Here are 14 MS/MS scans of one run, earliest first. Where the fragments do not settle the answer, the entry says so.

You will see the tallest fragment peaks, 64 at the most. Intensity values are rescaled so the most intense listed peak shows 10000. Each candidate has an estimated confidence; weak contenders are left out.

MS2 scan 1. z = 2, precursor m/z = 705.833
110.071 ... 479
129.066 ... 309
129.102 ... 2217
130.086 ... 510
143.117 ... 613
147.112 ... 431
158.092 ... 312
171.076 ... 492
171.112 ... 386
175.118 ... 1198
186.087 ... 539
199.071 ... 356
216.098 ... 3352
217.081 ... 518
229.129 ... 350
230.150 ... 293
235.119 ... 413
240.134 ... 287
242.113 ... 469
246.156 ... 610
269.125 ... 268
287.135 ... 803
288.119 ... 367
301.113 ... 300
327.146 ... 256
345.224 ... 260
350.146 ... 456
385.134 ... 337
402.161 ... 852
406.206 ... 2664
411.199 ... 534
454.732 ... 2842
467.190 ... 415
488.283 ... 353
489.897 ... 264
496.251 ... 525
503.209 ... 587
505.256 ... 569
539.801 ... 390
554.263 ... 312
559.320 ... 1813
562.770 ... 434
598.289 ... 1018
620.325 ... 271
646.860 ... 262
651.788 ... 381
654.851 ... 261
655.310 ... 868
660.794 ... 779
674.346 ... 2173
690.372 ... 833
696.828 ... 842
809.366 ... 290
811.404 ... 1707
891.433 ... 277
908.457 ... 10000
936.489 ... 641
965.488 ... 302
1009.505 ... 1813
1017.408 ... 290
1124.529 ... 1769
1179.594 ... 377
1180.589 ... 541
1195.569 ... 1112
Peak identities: 175.12 = y1; 246.16 = y2; 345.22 = y3; 488.28 = y4; 559.32 = y5; 674.35 = y6; 811.40 = y7; 406.21 = y7^2+; 908.46 = y8; 454.73 = y8^2+; 1009.51 = y9; 505.26 = y9^2+; 1124.53 = y10; 562.77 = y10^2+; 1195.57 = y11; 598.29 = y11^2+; 655.31 = y12^2+; 216.10 = b2; 287.14 = b3; 402.16 = b4; 503.21 = b5; 158.09 = y1-NH3; 229.13 = y2-NH3; 891.43 = y8-NH3; 496.25 = y9-H2O^2+; 199.07 = b2-NH3; 269.13 = b3-H2O; 385.13 = b4-NH3; 696.83 = precursor-H2O^2+; 143.12 = int. VA-CO; 171.11 = int. VA; 186.09 = int. NA; 217.08 = int. DT; 235.12 = int. PH; 288.12 = int. ADT; 301.11 = int. NAD; 350.15 = int. PHD; 467.19 = int. HDAE[Methyl]; 110.07 = H immonium
Assignment: TNADTPHDAE[Methyl]VAR [90%]
Molecular formula: C57H91N19O23 | Theoretical neutral mass: 1409.6535 Da | Backbone bonds with an ion: 12 of 12

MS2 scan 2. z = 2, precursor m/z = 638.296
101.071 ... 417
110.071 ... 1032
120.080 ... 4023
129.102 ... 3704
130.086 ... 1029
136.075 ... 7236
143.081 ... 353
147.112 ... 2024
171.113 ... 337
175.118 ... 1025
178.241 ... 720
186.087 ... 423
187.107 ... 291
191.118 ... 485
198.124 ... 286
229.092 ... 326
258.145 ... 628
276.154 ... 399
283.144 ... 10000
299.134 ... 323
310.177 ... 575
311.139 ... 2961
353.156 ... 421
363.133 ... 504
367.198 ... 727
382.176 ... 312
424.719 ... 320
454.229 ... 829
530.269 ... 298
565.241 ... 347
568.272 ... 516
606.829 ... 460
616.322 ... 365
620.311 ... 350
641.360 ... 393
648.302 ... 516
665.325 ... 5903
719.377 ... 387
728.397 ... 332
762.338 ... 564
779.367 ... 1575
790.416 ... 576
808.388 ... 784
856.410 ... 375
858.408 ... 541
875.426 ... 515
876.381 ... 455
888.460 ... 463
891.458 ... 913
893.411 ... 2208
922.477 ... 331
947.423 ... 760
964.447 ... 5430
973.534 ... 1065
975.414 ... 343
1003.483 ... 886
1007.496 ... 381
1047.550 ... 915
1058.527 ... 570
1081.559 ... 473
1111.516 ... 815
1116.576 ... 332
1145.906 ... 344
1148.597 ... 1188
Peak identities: 147.11 = y1; 310.18 = y2; 367.20 = y3; 454.23 = y4; 568.27 = y5; 665.33 = y6; 779.37 = y7; 893.41 = y8; 964.45 = y9; 1111.52 = y10; 311.14 = b2; 382.18 = b3; 129.10 = y1-H2O; 130.09 = y1-NH3; 648.30 = y6-NH3; 762.34 = y7-NH3; 876.38 = y8-NH3; 947.42 = y9-NH3; 283.14 = a2; 186.09 = int. AN; 229.09 = int. NN; 299.13 = int. PNS; 120.08 = F immonium; 136.08 = Y immonium
Assignment: YFANNPNSGYK at M+1 [99%]
Molecular formula: C58H79N15O18 | Theoretical neutral mass: 1273.5728 Da | Backbone bonds with an ion: 10 of 10

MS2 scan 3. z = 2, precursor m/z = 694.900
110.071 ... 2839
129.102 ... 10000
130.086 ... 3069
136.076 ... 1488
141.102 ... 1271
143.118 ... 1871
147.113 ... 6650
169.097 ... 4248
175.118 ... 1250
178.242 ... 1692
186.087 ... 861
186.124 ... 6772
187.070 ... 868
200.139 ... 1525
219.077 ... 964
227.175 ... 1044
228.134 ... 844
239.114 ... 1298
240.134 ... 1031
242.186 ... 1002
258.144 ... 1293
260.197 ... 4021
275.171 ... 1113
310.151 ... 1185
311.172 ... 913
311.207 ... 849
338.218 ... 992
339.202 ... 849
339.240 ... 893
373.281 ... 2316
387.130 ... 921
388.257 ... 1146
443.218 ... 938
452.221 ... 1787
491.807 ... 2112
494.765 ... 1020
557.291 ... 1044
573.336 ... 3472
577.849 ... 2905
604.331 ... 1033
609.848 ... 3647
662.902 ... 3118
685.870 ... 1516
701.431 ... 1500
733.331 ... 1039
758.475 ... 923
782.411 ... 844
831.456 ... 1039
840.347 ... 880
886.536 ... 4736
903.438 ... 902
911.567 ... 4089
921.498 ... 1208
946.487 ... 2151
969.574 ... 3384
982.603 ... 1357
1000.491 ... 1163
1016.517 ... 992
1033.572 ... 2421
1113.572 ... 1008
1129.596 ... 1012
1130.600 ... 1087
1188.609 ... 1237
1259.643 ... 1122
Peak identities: 147.11 = y1; 260.20 = y2; 373.28 = y3; 758.48 = y7; 886.54 = y9; 1033.57 = y10; 609.85 = y11^2+; 903.44 = b9; 452.22 = b9^2+; 1016.52 = b10; 1129.60 = b11; 129.10 = y1-H2O; 130.09 = y1-NH3; 242.19 = y2-H2O; 969.57 = y10-CH4SO; 577.85 = y11-CH4SO^2+; 338.22 = b3-H2O; 339.20 = b3-NH3; 443.22 = b9-H2O^2+; 143.12 = a2; 662.90 = precursor-CH4SO^2+; 1130.60 = b11 M+1
Assignment: GIK[Carbamidomethyl]M[Oxidation]GAANSILIK [70%]

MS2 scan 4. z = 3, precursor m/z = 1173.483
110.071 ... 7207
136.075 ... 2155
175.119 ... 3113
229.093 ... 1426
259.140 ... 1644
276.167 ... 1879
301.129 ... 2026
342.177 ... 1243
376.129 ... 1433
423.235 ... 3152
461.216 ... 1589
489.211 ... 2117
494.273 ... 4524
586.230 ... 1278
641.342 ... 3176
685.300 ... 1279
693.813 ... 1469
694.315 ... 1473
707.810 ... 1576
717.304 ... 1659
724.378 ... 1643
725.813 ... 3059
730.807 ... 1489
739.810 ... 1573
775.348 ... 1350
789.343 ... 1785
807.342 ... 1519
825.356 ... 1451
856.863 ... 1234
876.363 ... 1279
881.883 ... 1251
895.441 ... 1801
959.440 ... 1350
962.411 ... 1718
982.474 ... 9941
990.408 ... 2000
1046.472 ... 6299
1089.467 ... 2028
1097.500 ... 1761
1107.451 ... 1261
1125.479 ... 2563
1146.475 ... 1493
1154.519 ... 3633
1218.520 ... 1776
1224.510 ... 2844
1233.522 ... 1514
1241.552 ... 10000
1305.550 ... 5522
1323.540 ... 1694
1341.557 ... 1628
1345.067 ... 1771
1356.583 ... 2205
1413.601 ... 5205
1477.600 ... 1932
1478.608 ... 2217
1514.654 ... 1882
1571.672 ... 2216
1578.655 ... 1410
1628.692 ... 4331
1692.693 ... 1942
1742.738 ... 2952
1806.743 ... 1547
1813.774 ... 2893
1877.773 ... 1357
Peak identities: 175.12 = y1; 276.17 = y2; 423.24 = y3; 494.27 = y4; 641.34 = y5; 959.44 = y8; 1046.47 = y9; 1218.52 = y11; 1305.55 = y12; 1477.60 = y14; 1146.48 = y22^2+; 342.18 = b4; 1224.51 = b11; 259.14 = y2-NH3; 724.38 = y6-CH4SO; 895.44 = y8-CH4SO; 982.47 = y9-CH4SO; 1097.50 = y10-CH4SO; 1154.52 = y11-CH4SO; 1241.55 = y12-CH4SO; 1356.58 = y13-CH4SO; 1413.60 = y14-CH4SO; 229.09 = int. GGN; 489.21 = int. HYST; 110.07 = H immonium; 136.08 = Y immonium; 1478.61 = y14 M+1
Assignment: IGGNMNYSHYSTHYANGGNGDSGDSGNM[Oxidation]FAFTR at M+3 [85%]
Molecular formula: C147H207N45O53S2 | Theoretical neutral mass: 3514.4327 Da | Backbone bonds with an ion: 12 of 32

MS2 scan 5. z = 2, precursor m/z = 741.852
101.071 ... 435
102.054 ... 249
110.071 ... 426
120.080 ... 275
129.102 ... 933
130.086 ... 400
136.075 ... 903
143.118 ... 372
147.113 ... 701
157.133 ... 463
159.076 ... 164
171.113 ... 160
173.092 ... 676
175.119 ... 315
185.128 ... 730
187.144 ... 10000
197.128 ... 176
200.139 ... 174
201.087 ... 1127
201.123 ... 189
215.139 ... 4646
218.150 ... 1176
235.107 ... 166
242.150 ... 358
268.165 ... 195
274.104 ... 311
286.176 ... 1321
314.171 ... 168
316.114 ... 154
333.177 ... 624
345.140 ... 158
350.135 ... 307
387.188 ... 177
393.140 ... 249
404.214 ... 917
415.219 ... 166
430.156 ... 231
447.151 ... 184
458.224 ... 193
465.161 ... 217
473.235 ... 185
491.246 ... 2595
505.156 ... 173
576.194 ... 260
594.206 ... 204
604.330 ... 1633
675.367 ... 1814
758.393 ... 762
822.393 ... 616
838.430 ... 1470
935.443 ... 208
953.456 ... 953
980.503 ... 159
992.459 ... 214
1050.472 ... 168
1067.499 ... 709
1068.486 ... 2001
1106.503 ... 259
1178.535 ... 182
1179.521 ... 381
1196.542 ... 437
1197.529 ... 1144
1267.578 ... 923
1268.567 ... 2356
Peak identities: 147.11 = y1; 218.15 = y2; 333.18 = y3; 404.21 = y4; 491.25 = y5; 604.33 = y6; 675.37 = y7; 838.43 = y8; 953.46 = y9; 1068.49 = y10; 1197.53 = y11; 1268.57 = y12; 215.14 = b2; 286.18 = b3; 415.22 = b4; 992.46 = b9; 129.10 = y1-H2O; 130.09 = y1-NH3; 200.14 = y2-H2O; 201.12 = y2-NH3; 387.19 = y4-NH3; 473.24 = y5-H2O; 935.44 = y9-H2O; 1050.47 = y10-H2O; 1179.52 = y11-H2O; 197.13 = b2-H2O; 268.17 = b3-H2O; 187.14 = a2; 157.13 = int. LA-CO; 159.08 = int. SA; 173.09 = int. AE-CO; 185.13 = int. LA; 201.09 = int. AE; 235.11 = int. YA; 274.10 = int. SAD; 314.17 = int. LAE; 316.11 = int. AEN[Deamidated]; 345.14 = int. SADA; 350.14 = int. DYA; 465.16 = int. N[Deamidated]DYA; 102.05 = E immonium; 136.08 = Y immonium
Assignment: TLAEN[Deamidated]DYALSADAK [99%]
Molecular formula: C63H99N15O26 | Theoretical neutral mass: 1481.6886 Da | Backbone bonds with an ion: 12 of 13

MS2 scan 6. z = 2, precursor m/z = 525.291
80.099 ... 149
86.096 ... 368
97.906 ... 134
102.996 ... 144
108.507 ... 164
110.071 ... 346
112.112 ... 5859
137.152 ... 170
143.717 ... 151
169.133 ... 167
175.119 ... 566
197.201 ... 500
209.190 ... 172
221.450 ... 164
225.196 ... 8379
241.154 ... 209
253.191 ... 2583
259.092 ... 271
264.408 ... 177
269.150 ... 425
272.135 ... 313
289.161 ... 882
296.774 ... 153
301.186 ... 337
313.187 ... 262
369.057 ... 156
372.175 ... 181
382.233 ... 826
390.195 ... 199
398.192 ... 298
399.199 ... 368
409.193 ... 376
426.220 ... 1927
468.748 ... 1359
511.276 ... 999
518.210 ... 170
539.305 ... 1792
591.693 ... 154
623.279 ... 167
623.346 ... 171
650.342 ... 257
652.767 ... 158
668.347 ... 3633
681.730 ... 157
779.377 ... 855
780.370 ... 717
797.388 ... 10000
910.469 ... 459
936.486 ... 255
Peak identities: 175.12 = y1; 289.16 = y2; 426.22 = y3; 539.31 = y4; 668.35 = y5; 797.39 = y6; 399.20 = y6^2+; 910.47 = y7; 253.19 = b2; 382.23 = b3; 511.28 = b4; 272.14 = y2-NH3; 409.19 = y3-NH3; 650.34 = y5-H2O; 779.38 = y6-H2O; 780.37 = y6-NH3; 390.20 = y6-H2O^2+; 112.11 = a1; 225.20 = a2; 259.09 = int. EE; 372.18 = int. LEE; 86.10 = L/I immonium; 110.07 = H immonium
Assignment: [Delta:H(2)C(2)]-LLEEIHNR [50%]

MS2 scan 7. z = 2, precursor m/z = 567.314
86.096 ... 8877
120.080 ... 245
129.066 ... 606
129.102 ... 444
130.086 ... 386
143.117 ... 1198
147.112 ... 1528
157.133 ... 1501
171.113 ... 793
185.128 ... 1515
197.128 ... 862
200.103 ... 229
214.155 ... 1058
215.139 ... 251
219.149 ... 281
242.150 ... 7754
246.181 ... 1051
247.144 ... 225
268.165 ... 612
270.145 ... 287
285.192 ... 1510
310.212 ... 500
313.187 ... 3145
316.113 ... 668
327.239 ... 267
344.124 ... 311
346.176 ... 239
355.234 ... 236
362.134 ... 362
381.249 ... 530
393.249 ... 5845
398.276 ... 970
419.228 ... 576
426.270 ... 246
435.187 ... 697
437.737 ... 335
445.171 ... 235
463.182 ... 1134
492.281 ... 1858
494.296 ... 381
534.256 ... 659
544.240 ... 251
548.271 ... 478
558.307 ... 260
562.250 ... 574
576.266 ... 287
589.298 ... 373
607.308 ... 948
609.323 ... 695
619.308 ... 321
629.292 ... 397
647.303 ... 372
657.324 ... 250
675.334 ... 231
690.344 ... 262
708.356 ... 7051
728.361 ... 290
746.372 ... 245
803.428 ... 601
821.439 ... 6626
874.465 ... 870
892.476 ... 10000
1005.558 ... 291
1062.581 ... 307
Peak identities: no ion series assigned
Assignment: unassigned

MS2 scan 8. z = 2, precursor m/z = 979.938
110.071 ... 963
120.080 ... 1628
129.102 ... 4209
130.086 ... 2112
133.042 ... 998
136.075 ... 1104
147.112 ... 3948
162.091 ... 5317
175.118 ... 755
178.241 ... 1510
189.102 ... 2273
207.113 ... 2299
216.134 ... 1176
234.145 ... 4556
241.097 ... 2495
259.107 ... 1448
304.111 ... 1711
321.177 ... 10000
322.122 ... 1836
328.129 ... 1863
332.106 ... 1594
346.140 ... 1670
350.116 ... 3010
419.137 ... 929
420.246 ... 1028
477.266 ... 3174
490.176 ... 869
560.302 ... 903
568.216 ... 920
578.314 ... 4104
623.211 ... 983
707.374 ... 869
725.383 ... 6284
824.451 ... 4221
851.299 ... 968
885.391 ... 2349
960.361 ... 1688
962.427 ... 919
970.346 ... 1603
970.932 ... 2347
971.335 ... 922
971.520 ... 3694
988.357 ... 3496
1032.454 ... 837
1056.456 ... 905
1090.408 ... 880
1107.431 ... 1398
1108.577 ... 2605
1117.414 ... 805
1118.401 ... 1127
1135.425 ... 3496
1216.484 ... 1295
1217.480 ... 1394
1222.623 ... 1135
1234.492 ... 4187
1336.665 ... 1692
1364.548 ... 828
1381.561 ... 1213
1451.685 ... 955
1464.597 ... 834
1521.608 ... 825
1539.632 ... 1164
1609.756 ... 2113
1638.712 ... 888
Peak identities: 147.11 = y1; 234.15 = y2; 321.18 = y3; 420.25 = y4; 477.27 = y5; 578.31 = y6; 725.38 = y7; 824.45 = y8; 971.52 = y9; 1108.58 = y10; 1222.62 = y11; 1336.67 = y12; 1451.69 = y13; 1609.76 = y15; 885.39 = y16^2+; 350.12 = b2; 623.21 = b5; 851.30 = b7; 988.36 = b8; 1135.43 = b9; 568.22 = b9^2+; 1234.49 = b10; 1381.56 = b11; 1539.63 = b13; 1638.71 = b14; 129.10 = y1-H2O; 130.09 = y1-NH3; 216.13 = y2-H2O; 560.30 = y6-H2O; 707.37 = y7-H2O; 332.11 = b2-H2O; 419.14 = b3-H2O; 490.18 = b4-H2O; 970.35 = b8-H2O; 971.34 = b8-NH3; 1117.41 = b9-H2O; 1118.40 = b9-NH3; 1216.48 = b10-H2O; 1464.60 = b12-H2O; 1521.61 = b13-H2O; 162.09 = a1; 322.12 = a2; 960.36 = a8; 1107.43 = a9; 970.93 = precursor-H2O^2+; 110.07 = H immonium; 120.08 = F immonium; 133.04 = C(cam) immonium; 1217.48 = b10-H2O M+1
Assignment: [Acetyl]-FC[Carbamidomethyl]SADNNHFVFTGVSSK [30%]

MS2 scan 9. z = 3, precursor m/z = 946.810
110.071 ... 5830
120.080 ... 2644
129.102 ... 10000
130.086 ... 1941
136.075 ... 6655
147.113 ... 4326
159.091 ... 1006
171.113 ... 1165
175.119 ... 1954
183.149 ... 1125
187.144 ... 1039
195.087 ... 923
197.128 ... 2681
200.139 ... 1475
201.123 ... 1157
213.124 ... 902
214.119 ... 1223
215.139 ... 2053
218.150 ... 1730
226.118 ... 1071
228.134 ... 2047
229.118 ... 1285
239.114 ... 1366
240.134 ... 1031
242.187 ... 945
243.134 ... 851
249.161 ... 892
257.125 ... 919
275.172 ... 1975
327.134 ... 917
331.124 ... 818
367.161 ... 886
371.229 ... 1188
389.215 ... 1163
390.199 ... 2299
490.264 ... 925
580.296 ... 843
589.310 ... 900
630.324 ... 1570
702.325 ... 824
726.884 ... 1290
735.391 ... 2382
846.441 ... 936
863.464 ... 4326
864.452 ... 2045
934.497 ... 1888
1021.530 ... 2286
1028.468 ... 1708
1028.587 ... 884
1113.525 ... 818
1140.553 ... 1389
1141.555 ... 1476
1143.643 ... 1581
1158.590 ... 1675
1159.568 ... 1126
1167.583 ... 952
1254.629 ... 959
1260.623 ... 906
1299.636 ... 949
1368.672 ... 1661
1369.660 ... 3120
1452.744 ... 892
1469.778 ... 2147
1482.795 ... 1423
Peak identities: 147.11 = y1; 218.15 = y2; 275.17 = y3; 389.22 = y4; 490.26 = y5; 863.46 = y8; 934.50 = y9; 1021.53 = y10; 1158.59 = y11; 630.32 = y12^2+; 1469.78 = y14; 735.39 = y14^2+; 242.19 = b2; 371.23 = b3; 702.33 = b6; 1028.47 = b8; 1141.56 = b9; 1254.63 = b10; 1369.66 = b11; 129.10 = y1-H2O; 130.09 = y1-NH3; 200.14 = y2-H2O; 201.12 = y2-NH3; 846.44 = y8-NH3; 1452.74 = y14-NH3; 726.88 = y14-NH3^2+; 187.14 = int. LT-CO; 197.13 = int. LT-H2O; 215.14 = int. LT; 229.12 = int. ID; 239.11 = int. TH; 243.13 = int. IE; 327.13 = int. YY; 110.07 = H immonium; 136.08 = Y immonium
Assignment: KIESN[Deamidated]EYYLIDPLTHSAPYLTNGAK [95%]
Molecular formula: C129H196N30O42 | Theoretical neutral mass: 2837.4123 Da | Backbone bonds with an ion: 17 of 24

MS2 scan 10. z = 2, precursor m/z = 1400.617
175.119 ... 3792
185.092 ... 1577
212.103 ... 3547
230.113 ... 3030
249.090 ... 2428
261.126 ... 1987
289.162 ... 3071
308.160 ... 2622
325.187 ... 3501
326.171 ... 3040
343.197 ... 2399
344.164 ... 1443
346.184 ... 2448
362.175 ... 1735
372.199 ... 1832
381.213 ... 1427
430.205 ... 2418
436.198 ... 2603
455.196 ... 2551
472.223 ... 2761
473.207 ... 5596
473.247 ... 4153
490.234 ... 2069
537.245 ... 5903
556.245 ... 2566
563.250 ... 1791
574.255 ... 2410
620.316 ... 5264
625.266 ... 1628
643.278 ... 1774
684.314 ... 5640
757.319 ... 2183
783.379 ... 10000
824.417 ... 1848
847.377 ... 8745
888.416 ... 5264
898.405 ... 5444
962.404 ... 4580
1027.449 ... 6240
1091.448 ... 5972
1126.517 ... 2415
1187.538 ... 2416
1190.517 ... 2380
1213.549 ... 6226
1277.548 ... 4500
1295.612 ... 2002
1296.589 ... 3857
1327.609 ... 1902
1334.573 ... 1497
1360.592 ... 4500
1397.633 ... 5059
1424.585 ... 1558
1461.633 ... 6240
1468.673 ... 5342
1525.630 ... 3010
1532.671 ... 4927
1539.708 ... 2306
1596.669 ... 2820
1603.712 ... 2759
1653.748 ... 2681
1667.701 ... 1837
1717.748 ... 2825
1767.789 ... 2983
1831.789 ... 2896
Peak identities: 175.12 = y1; 289.16 = y2; 436.20 = y3; 537.25 = y4; 684.31 = y5; 847.38 = y6; 962.40 = y7; 1091.45 = y8; 1190.52 = y9; 1277.55 = y10; 230.11 = b2; 343.20 = b3; 372.20 = y3-CH4SO; 473.25 = y4-CH4SO; 620.32 = y5-CH4SO; 783.38 = y6-CH4SO; 898.41 = y7-CH4SO; 1027.45 = y8-CH4SO; 1126.52 = y9-CH4SO; 1213.55 = y10-CH4SO; 212.10 = b2-H2O; 325.19 = b3-H2O; 326.17 = b3-NH3
Assignment: QTIMTSNLNNAATM[Dioxidation]SVEDYFTM[Oxidation]NR [40%]

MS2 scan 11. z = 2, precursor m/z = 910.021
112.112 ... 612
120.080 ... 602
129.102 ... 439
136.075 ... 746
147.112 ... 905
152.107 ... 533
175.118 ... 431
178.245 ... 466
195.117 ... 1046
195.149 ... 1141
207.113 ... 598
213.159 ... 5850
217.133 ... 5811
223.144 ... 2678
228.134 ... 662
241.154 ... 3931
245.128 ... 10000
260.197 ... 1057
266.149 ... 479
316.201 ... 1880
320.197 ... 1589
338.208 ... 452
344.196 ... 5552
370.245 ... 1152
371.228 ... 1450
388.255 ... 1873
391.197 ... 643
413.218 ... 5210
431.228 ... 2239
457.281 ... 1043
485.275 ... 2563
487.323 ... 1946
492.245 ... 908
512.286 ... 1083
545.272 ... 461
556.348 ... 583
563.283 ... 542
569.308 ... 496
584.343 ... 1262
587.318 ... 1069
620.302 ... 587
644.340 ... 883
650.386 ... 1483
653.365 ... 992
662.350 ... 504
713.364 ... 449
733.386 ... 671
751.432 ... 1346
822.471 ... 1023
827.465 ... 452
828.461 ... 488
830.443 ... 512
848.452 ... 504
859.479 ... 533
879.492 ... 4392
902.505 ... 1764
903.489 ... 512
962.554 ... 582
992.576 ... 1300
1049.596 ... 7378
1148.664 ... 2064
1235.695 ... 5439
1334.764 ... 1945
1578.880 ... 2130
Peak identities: 147.11 = y1; 260.20 = y2; 388.26 = y3; 487.32 = y4; 650.39 = y5; 751.43 = y6; 822.47 = y7; 879.49 = y8; 992.58 = y9; 1049.60 = y10; 1148.66 = y11; 1235.70 = y12; 1334.76 = y13; 1578.88 = y15; 241.15 = b2; 338.21 = b3; 485.28 = b4; 584.34 = b5; 827.47 = b8; 129.10 = y1-H2O; 370.25 = y3-H2O; 371.23 = y3-NH3; 223.14 = b2-H2O; 320.20 = b3-H2O; 653.37 = b6-H2O; 112.11 = a1; 213.16 = a2; 457.28 = a4; 556.35 = a5; 217.13 = int. PF-CO; 228.13 = int. VQ; 245.13 = int. PF; 344.20 = int. PFV; 391.20 = int. YVQ; 431.23 = int. PFVS; 492.25 = int. TYVQ; 587.32 = int. PFVSVG; 120.08 = F immonium; 136.08 = Y immonium
Assignment: [Delta:H(2)C(2)]-LTPFVSVGLGATYVQIK [90%]
Theoretical neutral mass: 1818.0291 Da | Backbone bonds with an ion: 15 of 16

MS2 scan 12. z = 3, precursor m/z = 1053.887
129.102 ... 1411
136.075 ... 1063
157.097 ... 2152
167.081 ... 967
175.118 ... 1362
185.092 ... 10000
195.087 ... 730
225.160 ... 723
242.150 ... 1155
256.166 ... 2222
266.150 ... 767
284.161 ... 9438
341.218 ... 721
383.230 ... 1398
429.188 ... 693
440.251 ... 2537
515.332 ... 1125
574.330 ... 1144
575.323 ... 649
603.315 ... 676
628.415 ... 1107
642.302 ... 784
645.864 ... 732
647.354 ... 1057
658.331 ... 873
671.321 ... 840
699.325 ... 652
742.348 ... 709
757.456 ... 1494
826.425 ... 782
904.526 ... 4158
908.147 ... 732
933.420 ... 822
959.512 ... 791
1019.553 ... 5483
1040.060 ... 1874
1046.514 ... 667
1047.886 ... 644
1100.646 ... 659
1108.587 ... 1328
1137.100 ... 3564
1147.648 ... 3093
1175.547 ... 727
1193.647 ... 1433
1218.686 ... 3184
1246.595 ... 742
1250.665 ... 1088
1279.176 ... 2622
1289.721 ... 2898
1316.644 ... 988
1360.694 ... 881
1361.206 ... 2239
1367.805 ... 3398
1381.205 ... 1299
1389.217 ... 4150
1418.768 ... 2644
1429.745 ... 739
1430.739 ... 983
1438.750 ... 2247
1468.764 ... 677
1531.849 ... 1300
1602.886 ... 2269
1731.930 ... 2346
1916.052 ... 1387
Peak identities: 175.12 = y1; 515.33 = y5; 628.42 = y6; 757.46 = y7; 904.53 = y8; 1019.55 = y9; 1147.65 = y10; 574.33 = y10^2+; 1218.69 = y11; 1289.72 = y12; 1418.77 = y13; 1531.85 = y14; 1602.89 = y15; 1731.93 = y16; 1916.05 = y18; 1040.06 = y19^2+; 1108.59 = y20^2+; 1137.10 = y21^2+; 1193.65 = y22^2+; 1250.67 = y23^2+; 1279.18 = y24^2+; 1389.22 = y26^2+; 1438.75 = y27^2+; 185.09 = b2; 284.16 = b3; 383.23 = b4; 440.25 = b5; 603.32 = b6; 658.33 = b13^2+; 1429.75 = y27-H2O^2+; 167.08 = b2-H2O; 266.15 = b3-H2O; 157.10 = a2; 256.17 = a3; 575.32 = a6; 1047.89 = precursor-H2O^3+; 195.09 = int. GH; 242.15 = int. IAG; 341.22 = int. AGIV; 429.19 = int. GHYA; 136.08 = Y immonium
Assignment: [Acetyl]-AAVVGYGNIGHYAIEALEAAKDFEIAGIVR [90%]
Molecular formula: C144H223N37O43 | Theoretical neutral mass: 3158.6400 Da | Backbone bonds with an ion: 25 of 29

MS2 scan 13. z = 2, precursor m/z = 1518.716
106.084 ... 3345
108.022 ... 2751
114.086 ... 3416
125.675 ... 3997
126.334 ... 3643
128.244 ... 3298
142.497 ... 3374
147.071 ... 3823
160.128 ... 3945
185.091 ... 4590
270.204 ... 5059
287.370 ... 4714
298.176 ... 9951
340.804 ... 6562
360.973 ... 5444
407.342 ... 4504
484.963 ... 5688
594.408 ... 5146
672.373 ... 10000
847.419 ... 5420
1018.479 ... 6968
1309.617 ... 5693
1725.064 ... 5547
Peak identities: 847.42 = y8; 1018.48 = y10; 1309.62 = y13; 185.09 = b2; 298.18 = b3; 672.37 = b6
Assignment: [Delta:H(2)C(2)]-TGIINFTSFASNETAFGYAGNGPMNMIGK [35%]

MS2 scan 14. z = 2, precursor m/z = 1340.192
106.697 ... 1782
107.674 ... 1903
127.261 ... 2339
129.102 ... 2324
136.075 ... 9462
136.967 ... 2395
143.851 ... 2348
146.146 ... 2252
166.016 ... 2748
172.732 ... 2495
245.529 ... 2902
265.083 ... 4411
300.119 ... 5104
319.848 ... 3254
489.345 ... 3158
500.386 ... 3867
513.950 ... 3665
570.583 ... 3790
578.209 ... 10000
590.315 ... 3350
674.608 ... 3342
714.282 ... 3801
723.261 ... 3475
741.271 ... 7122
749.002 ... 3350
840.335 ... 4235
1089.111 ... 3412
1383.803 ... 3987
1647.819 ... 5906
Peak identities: 300.12 = b2; 578.21 = b4; 741.27 = b5; 840.34 = b6; 129.10 = y1-H2O; 723.26 = b5-H2O; 136.08 = Y immonium
Assignment: [Acetyl]-QEYDYVLVDTAPVGLVTDTLQIGK [40%]

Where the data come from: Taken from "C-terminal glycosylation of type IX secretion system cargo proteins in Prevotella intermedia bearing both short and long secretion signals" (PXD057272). Organism of origin: Prevotella intermedia ATCC 25611 = DSM 20706. Sample conditions: strain: ATCC 25611; medium: brain-heart infusion and tryptic soy broth with hemin, vitamin K and cysteine; time: 24 h growth. Enzymatic digestion was performed using trypsin. Instrument = Orbitrap Fusion Lumos.